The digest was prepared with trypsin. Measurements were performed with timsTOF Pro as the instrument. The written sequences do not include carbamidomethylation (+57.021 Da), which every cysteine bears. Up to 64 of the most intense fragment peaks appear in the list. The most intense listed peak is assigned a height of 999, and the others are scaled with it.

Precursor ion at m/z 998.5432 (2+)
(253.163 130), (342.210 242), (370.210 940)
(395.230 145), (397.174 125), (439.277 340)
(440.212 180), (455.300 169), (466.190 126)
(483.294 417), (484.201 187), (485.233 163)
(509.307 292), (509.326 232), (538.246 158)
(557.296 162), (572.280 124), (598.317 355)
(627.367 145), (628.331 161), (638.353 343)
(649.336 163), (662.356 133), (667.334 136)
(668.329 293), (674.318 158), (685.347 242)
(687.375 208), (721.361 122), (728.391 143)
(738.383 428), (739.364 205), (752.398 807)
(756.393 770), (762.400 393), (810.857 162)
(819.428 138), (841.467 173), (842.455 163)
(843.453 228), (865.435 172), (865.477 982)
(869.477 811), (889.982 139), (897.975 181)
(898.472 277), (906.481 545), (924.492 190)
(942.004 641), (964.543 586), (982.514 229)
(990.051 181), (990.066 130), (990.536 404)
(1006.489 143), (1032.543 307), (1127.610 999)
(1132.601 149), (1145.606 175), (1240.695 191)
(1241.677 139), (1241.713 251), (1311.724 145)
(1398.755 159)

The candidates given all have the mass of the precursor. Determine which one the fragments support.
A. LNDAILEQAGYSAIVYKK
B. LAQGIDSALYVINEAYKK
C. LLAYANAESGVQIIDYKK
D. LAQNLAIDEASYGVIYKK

The answer is B.

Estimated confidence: secure, 99%
What each peak is: y4 at 509.307, y5 at 638.353, y6 at 752.398, y7 at 865.477, y8 at 964.543, y9 at 1127.610, y10 at 1240.695, y11 at 1311.724, y12 at 1398.755, y15^2 at 842.455, y16^2 at 906.481, y17^2 at 942.004, b4 at 370.210, b5 at 483.294, b6 at 598.317, b7 at 685.347, b8 at 756.393, b9 at 869.477, b10 at 1032.543, y16-NH3^2 at 897.975, b7-H2O at 667.334, b7-NH3 at 668.329, b8-H2O at 738.383, b8-NH3 at 739.364, a5 at 455.300, a8 at 728.391, y16-NH3^2 M+1 at 898.472